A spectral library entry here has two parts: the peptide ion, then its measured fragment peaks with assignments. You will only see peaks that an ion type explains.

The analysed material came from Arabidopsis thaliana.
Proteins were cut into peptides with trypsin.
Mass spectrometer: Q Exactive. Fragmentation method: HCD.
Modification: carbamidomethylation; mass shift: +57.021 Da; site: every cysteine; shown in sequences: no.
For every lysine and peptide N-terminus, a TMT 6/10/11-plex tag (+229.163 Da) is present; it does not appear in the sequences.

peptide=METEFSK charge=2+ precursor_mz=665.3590
230.169; 100 (cleaved tag)
333.214; 9 (a1)
361.206; 23 (b1)
376.274; 31 (y1)
463.306; 16 (y2)
490.253; 19 (b2)
591.294; 6 (b3)
610.371; 17 (y3)
656.353; 14 (prec-H2O++)
720.340; 21 (b4)
739.415; 8 (y4)
840.459; 21 (y5)
867.416; 14 (b5)
954.439; 11 (b6)
969.503; 21 (y6)
Reliability: 99%

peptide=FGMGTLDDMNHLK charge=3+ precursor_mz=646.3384
110.071; 52 (Imm-H)
230.170; 35 (cleaved tag)
251.149; 6 (int(HL))
252.108; 5 (int(NH))
313.713; 29 (y3++)
344.143; 6 (int(LDD))
349.241; 5 (a1)
370.734; 8 (y4++)
376.275; 100 (y1)
377.233; 9 (b1)
427.739; 8 (y5-NH3++)
434.258; 10 (b2)
436.254; 5 (y5++)
489.359; 94 (y2)
493.767; 7 (y6++)
537.306; 6 (a3)
565.298; 15 (b3)
622.319; 20 (b4)
626.418; 34 (y3)
640.333; 7 (prec-H2O+++)
640.663; 32 (prec-NH3+++)
695.378; 7 (a5)
705.354; 10 (b5-H2O)
716.319; 4 (b11-NH3++)
723.366; 40 (b5)
724.824; 8 (b11++)
740.465; 21 (y4)
836.450; 11 (b6)
854.463; 4 (y5-NH3)
871.510; 5 (y5)
951.480; 31 (b7)
1066.507; 75 (b8)
1084.519; 4 (y7-NH3)
1101.566; 6 (y7)
1197.541; 14 (b9)
1283.588; 6 (a10)
1311.586; 30 (b10)
Reliability: 99%

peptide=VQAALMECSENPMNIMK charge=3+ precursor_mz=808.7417
104.052; 6 (Imm-M)
133.042; 11 (Imm-C(cam))
201.105; 10 (int(PM-CO))
217.080; 7 (int(SE))
229.100; 9 (int(PM))
230.170; 27 (cleaved tag)
261.089; 8 (int(ME))
329.237; 7 (b1)
343.143; 17 (int(NPM))
376.274; 41 (y1)
456.228; 6 (int(PMNI))
457.298; 10 (b2)
481.770; 6 (y6++)
507.316; 90 (y2)
528.334; 20 (b3)
599.371; 59 (b4)
620.401; 30 (y3)
712.455; 100 (b5)
717.420; 5 (y4-NH3)
734.443; 62 (y4)
843.494; 53 (b6)
848.453; 6 (y5-NH3)
865.480; 19 (y5)
945.508; 5 (y6-NH3)
962.535; 60 (y6)
972.536; 52 (b7)
1076.582; 10 (y7)
1132.563; 16 (b8)
1219.596; 9 (b9)
1348.632; 9 (b10)
1462.697; 16 (b11)
Reliability: 99%

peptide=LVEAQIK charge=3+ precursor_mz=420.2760
200.103; 3 (int(AQ))
230.170; 45 (cleaved tag)
315.259; 13 (a1)
343.253; 44 (b1)
376.275; 100 (y1)
414.327; 9 (a2)
442.322; 50 (b2)
489.359; 42 (y2)
543.370; 12 (a3)
571.364; 82 (b3)
600.391; 22 (y3-NH3)
614.404; 5 (a4)
617.414; 3 (y3)
642.401; 23 (b4)
671.425; 2 (y4-NH3)
742.467; 4 (a5)
770.461; 9 (b5)
Reliability: 98%

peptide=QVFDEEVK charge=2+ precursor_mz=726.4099
230.170; 100 (cleaved tag)
330.233; 30 (a1)
358.228; 96 (b1)
376.275; 66 (y1)
429.302; 16 (a2)
457.297; 51 (b2)
475.344; 40 (y2)
576.369; 7 (a3)
702.368; 4 (b4-NH3)
715.425; 8 (y4-H2O)
717.407; 17 (prec-H2O++)
717.902; 30 (prec-NH3++)
719.393; 80 (b4)
733.429; 73 (y4)
831.432; 4 (y5-NH3)
949.480; 12 (a6)
977.479; 54 (b6)
995.524; 61 (y6)
1048.555; 6 (a7)
1076.549; 27 (b7)
1094.587; 55 (y7)
Reliability: 99%